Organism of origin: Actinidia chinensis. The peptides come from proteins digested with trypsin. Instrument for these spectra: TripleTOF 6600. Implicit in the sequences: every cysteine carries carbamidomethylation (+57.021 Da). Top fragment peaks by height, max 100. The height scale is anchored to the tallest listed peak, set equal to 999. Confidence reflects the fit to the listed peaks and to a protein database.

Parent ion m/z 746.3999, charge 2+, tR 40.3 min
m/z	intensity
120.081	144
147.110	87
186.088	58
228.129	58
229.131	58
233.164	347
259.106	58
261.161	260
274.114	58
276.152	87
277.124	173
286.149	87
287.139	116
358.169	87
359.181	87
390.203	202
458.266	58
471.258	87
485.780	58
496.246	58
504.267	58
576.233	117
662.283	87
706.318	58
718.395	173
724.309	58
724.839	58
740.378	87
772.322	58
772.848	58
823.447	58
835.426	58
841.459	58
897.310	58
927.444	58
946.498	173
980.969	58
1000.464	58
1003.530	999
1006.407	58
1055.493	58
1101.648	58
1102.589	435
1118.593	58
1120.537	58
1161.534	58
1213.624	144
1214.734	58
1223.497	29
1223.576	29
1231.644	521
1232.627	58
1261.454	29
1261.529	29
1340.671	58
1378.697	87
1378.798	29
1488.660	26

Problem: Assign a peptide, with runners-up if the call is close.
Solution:
  IFEVGDITLLDEK (prob. 99%)

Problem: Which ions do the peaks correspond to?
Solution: 1003.530 (y9), 1231.644 (y11), 1102.589 (y10), 233.164 (a2), 261.161 (b2), 390.203 (b3), 718.395 (y6), 946.498 (y8), 120.081 (Imm-F), 1213.624 (y11-H2O), 147.110 (y1), 276.152 (y2), 471.258 (b4-H2O), 1378.697 (y12), 504.267 (y4)